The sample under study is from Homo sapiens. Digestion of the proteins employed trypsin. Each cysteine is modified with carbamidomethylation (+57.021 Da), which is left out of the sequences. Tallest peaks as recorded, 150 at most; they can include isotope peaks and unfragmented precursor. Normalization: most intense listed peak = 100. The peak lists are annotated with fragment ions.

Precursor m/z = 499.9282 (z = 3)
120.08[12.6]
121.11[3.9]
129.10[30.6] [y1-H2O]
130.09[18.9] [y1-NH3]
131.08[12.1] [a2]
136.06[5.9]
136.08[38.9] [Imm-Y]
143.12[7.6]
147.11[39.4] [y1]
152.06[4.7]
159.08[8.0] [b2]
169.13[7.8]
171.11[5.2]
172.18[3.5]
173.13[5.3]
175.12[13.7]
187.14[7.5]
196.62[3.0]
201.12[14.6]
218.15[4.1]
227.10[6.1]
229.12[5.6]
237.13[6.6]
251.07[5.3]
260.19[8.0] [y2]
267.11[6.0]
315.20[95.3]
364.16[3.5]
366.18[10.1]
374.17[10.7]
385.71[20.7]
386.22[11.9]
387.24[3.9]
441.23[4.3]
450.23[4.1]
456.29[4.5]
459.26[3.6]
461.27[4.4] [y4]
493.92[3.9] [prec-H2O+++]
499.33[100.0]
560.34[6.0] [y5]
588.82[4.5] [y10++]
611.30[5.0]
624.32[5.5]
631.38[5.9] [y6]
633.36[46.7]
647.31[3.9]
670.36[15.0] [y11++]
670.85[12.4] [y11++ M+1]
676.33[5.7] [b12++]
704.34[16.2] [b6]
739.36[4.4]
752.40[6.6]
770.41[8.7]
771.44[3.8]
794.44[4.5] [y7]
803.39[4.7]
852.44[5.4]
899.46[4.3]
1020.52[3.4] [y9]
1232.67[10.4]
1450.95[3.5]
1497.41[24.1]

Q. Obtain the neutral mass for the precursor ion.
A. Mass (neutral) 1496.763 Da, computed as (m/z − 1.00728) × 3.

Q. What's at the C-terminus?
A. Lysine, symbol K.

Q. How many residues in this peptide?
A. 13 residues long.

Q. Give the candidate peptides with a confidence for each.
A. GTYRPEYAVNSIK
Posterior probability: 99%